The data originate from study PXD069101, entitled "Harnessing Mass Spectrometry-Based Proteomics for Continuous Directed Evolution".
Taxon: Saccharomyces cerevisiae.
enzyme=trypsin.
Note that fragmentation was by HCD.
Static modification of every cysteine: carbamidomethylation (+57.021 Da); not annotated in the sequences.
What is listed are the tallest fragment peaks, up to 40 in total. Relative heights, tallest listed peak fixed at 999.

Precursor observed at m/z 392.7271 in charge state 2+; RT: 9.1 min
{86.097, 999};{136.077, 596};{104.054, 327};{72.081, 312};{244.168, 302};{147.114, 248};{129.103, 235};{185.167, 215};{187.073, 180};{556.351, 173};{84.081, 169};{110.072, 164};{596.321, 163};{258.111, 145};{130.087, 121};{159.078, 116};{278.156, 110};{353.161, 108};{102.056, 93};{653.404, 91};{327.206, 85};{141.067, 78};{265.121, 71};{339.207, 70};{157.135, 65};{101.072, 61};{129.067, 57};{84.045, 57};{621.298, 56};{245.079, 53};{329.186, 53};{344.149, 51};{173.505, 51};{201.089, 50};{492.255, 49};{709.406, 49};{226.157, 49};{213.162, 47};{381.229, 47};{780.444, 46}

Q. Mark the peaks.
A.
m/z 147.114: y1 +K
m/z 556.351: y5
m/z 653.404: y6 +P
m/z 327.206: y6++
m/z 129.103: y1-H2O
m/z 130.087: y1-NH3
m/z 329.186: y3-NH3
m/z 621.298: b6-NH3
m/z 84.045: imm. Q-NH3
m/z 84.081: imm. K-NH3
m/z 86.097: imm. L/I
m/z 101.072: imm. Q
m/z 104.054: imm. M

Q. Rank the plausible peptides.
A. MPPIQAK
P(correct): 90%
Also possible: nothing close